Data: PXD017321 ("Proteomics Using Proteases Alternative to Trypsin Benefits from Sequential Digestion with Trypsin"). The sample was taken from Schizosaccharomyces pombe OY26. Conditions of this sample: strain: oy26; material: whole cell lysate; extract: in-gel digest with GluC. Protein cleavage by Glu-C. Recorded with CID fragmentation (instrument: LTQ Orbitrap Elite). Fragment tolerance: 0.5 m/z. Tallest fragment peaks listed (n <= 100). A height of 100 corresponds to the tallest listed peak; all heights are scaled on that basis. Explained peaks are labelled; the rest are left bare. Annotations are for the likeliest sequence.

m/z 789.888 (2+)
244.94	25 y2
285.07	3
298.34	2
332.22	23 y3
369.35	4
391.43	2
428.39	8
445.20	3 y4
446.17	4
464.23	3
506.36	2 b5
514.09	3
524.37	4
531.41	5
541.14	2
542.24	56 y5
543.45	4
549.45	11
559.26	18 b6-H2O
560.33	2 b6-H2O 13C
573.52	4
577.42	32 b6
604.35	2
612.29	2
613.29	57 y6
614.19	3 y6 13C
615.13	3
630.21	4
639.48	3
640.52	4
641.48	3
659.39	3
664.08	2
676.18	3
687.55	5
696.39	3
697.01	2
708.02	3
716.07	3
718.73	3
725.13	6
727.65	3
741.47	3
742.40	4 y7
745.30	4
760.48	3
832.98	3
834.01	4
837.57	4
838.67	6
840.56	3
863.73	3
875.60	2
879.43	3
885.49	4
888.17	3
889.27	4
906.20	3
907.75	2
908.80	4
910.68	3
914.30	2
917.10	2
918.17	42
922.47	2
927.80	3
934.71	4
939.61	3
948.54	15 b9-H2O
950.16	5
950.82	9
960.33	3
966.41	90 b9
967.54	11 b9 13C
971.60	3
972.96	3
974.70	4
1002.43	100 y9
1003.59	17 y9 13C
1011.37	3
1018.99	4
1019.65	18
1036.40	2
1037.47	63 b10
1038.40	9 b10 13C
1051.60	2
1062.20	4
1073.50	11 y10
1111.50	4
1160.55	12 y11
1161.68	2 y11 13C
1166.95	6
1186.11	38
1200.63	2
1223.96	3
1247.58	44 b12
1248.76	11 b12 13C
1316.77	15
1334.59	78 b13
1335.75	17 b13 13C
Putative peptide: FTGISAPYEAPISPE, secure, 99%
Share of listed intensity explained: 66%; Bond coverage: 9 of 14; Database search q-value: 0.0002; Protein match: Adenylyl-sulfate kinase (met14, Q9P7G9); Protein's organism: Schizosaccharomyces pombe